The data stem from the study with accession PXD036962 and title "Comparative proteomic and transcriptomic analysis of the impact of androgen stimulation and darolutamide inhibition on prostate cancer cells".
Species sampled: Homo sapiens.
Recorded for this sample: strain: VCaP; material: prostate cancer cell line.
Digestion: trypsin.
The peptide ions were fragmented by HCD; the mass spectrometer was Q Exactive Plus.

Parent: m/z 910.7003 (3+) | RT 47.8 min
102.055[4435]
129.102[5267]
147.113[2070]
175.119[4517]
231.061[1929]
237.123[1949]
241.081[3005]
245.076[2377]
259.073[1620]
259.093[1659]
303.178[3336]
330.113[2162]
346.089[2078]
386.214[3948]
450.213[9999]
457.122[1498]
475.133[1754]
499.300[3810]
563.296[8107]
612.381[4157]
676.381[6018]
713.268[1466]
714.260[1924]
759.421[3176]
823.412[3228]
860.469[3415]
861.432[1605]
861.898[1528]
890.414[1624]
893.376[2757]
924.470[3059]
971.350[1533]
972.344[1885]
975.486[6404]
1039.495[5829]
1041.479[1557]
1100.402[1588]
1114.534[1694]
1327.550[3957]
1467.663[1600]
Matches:
* QKDEDDEEEEDDDVDTM(ox)LIM(ox)QR, probability 90%
Mods: oxidation on M17 and oxidation on M20 | Calculated mass: 2729.0804 Da | Intensity explained: 70% | Bonds covered: 8 of 21 | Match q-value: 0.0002 | Organism: Homo sapiens
Assignments:
* 102.055 = Imm-E
* 175.119 = y1+
* 231.061 = int DD
* 241.081 = int EE-H2O
* 245.076 = int DE
* 259.093 = int EE
* 303.178 = y2+
* 346.089 = int DDD
* 386.214 = y3-CH4SO+
* 450.213 = y3+
* 475.133 = int DEDD
* 499.300 = y4-CH4SO+
* 563.296 = y4+
* 612.381 = y5-CH4SO+
* 676.381 = y5+
* 713.268 = b6-H2O+
* 714.260 = b6-NH3+
* 759.421 = y6-CH4SO+
* 823.412 = y6+
* 860.469 = y7-CH4SO+
* 924.470 = y7+
* 971.350 = b8-H2O+
* 972.344 = b8-NH3+
* 1039.495 = y8+
* 1100.402 = b9-H2O+